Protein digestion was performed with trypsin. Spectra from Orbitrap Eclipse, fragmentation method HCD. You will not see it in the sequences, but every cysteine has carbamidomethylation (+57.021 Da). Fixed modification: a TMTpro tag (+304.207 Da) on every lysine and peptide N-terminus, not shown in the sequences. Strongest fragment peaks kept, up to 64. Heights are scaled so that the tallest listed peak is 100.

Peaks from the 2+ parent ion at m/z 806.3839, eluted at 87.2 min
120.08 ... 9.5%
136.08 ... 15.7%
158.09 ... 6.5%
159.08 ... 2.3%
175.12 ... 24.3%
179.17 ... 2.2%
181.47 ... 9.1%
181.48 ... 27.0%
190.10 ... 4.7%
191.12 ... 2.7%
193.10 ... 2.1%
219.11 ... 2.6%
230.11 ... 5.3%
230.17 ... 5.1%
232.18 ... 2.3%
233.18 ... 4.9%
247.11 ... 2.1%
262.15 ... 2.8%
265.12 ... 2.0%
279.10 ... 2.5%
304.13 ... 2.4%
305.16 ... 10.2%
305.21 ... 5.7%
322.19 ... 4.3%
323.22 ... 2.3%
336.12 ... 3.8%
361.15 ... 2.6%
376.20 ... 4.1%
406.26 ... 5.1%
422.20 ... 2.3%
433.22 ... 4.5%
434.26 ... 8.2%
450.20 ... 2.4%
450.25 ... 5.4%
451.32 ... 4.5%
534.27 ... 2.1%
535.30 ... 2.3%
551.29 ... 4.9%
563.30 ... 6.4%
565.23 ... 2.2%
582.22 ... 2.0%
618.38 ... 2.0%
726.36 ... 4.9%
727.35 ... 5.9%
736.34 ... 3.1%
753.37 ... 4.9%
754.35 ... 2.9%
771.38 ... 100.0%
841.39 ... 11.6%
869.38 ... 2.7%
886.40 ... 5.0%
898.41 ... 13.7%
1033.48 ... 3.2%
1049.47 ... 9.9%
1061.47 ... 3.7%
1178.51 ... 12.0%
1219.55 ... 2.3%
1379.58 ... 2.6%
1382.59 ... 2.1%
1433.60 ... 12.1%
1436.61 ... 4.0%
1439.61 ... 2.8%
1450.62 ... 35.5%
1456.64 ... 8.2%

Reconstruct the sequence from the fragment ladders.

The precursor has m/z 806.3839 and charge 2+, which gives a neutral mass of 1610.753 Da.

We read the y series from the C-terminus, starting from water plus a proton (19.018):
y1 175.12: +156.10 = R
y2 322.19: +147.07 = F
y? 450.25: +128.06 = perhaps Q, or A + G (order unknown)
y? 551.29: +101.04 = T
y? 771.38: +220.09 = perhaps G + Y (order unknown)
y? 886.40: +115.02 = perhaps D
y? 1049.47: +163.07 = Y
y? 1178.51: +129.04 = E
Subtract the last y ion from the whole peptide (MH+): 433.25 = E with the terminal +304.21

From the N-terminus, the b series, with one proton (1.007) as its origin:
b1 434.26: +433.25 = E with the terminal +304.21
b2 563.30: +129.04 = E
b3 726.36: +163.06 = Y
b4 841.39: +115.03 = perhaps D
b5 898.41: +57.02 = G
b6 1061.47: +163.06 = Y
b8 1219.55: +158.08 = perhaps A + S, or G + T (order unknown)
End of the b ladder to MH+ - H2O: 374.20 = an unread stretch

Across the two ladders, b 1219.55 to the complement of y 450.25: 57.03 = G
Across the two ladders, b 1219.55 to the complement of y 322.19: 71.03 = A

That gives EEY{115.03}GYTGAFR; these steps do not settle the rest.

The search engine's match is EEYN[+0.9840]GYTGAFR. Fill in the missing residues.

N[+0.9840] weighs 115.027, for the gap of 115.03.
Its calculated mass is 1610.754 Da, and the precursor gives 1610.753.

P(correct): 99%
Interpreted peaks: 120.08 (F immonium); 136.08 (Y immonium); 158.09 (y1-NH3); 159.08 (TG internal); 175.12 (y1); 191.12 (AF-CO internal); 219.11 (AF internal); 230.11 (TGA internal); 247.11 (YT-H2O internal); 265.12 (YT internal); 279.10 (YN[+0.9840] internal); 305.16 (y2-NH3); 305.21 (cleaved tag); 322.19 (y2); 336.12 (YN[+0.9840]G internal); 376.20 (y3-NH3); 406.26 (a1); 433.22 (y4-NH3); 434.26 (b1); 450.25 (y4); 534.27 (y5-NH3); 535.30 (a2); 551.29 (y5); 563.30 (b2); 726.36 (b3); 753.37 (y7-H2O); 754.35 (y7-NH3); 771.38 (y7); 841.39 (b4); 869.38 (y8-NH3); 886.40 (y8); 898.41 (b5); 1033.48 (a6); 1049.47 (y9); 1061.47 (b6); 1178.51 (y10); 1219.55 (b8)